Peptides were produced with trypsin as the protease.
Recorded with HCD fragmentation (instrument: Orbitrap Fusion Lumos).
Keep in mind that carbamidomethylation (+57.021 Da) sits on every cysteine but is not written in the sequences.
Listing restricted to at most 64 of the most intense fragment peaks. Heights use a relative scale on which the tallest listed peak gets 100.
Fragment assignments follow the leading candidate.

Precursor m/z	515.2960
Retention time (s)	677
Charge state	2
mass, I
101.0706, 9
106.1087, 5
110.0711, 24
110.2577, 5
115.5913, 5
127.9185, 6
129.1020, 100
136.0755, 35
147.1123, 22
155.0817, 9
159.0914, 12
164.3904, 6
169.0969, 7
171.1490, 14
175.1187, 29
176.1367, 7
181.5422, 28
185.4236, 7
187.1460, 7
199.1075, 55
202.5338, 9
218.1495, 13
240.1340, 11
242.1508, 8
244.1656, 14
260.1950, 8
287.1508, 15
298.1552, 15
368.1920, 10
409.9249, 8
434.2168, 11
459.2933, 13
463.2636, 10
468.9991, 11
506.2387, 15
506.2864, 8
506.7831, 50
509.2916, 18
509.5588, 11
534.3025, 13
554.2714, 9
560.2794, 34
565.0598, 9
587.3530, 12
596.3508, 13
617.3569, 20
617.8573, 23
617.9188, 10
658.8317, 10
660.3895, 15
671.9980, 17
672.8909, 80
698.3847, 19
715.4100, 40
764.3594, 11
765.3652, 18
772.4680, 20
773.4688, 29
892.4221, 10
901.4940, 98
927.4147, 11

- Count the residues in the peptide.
  8 residues in total.

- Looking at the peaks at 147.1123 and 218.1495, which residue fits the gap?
  Gap: 71.0372 | Match: alanine (A) | Residue mass: 71.0371

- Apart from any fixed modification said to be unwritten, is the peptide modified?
  None to report.

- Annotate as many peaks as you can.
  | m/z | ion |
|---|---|
| 101.0706 | imm(Q) |
| 129.1020 | y1-18 |
| 147.1123 | y1 |
| 159.0914 | imm(W) |
| 218.1495 | y2 |
| 298.1552 | b2-17 |
| 459.2933 | y4 |
| 506.2864 | prec-18^2 |
| 506.7831 | prec-17^2 |
| 554.2714 | b4-17 |
| 587.3530 | y5 |
| 698.3847 | y6-17 |
| 715.4100 | y6 |
| 901.4940 | y7 |

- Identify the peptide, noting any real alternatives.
  KWQQLQAK (confidence 0.99)

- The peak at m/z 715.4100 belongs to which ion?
  m/z 715.4100 is labelled y6, which refers to the last 6 residues (QQLQAK), charge 1+.

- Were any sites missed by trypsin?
  Total missed: 1 (after K1).

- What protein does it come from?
  Pre-mRNA-processing-splicing factor 8 (PRPF8, Q6P2Q9), residues 36 to 43.

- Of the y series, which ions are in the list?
  y1, y2, y4, y5, y6 and y7.